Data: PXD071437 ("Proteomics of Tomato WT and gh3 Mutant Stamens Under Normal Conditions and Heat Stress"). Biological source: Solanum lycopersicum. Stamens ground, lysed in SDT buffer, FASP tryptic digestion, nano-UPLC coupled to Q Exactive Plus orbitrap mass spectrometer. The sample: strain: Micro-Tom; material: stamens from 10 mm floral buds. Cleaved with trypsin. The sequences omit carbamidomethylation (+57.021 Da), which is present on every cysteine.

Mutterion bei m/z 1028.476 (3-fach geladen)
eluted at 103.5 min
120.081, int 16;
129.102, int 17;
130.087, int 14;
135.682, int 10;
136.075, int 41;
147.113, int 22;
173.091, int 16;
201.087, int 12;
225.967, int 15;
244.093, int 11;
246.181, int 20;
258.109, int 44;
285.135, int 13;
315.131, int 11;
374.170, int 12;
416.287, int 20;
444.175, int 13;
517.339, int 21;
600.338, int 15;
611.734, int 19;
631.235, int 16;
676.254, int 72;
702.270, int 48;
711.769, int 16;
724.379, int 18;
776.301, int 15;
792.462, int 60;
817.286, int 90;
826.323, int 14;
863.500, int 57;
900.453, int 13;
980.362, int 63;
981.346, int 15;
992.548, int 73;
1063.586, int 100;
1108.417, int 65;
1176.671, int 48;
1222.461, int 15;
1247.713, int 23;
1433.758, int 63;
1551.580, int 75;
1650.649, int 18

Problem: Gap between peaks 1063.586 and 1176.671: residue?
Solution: The gap is 113.085, which matches leucine or isoleucine (L/I), residue mass 113.084.

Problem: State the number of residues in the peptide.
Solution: It has 28 residues.

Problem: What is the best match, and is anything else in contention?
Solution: {"HFDCAADYQNEAEVGEALAEAFQTGLVK": 0.99}

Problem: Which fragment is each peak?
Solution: y10 at 1063.586 | b7 at 817.286 | b13 at 1551.580 | y9 at 992.548 | b11++ at 676.254 | b9 at 1108.417 | b8 at 980.362 | y14 at 1433.758 | y7 at 792.462 | y8 at 863.500 | y11 at 1176.671 | b6 at 702.270 | AAD internal at 258.109 | immonium Y at 136.075 | y12 at 1247.713 | y1 at 147.113 | y5 at 517.339 | y4 at 416.287 | y2 at 246.181 | b10++ at 611.734 | b14 at 1650.649 | y1-H2O at 129.102 | b12++ at 711.769 | b5 at 631.235 | EA-CO internal at 173.091 | immonium F at 120.081 | b10 at 1222.461 | b13++ at 776.301 | y1-NH3 at 130.087 | NEAE internal at 444.175 | b2 at 285.135 | EA internal at 201.087 | NE internal at 244.093 | NEA internal at 315.131

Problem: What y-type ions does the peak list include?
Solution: y1, y2, y4, y5, y7, y8, y9, y10, y11, y12 and y14.

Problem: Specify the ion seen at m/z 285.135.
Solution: m/z 285.135 is identified as b2, representing the first 2 residues (HF), charge 1+.

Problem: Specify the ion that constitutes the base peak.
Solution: m/z 1063.586: y10, the last 10 residues (AEAFQTGLVK), charge 1+.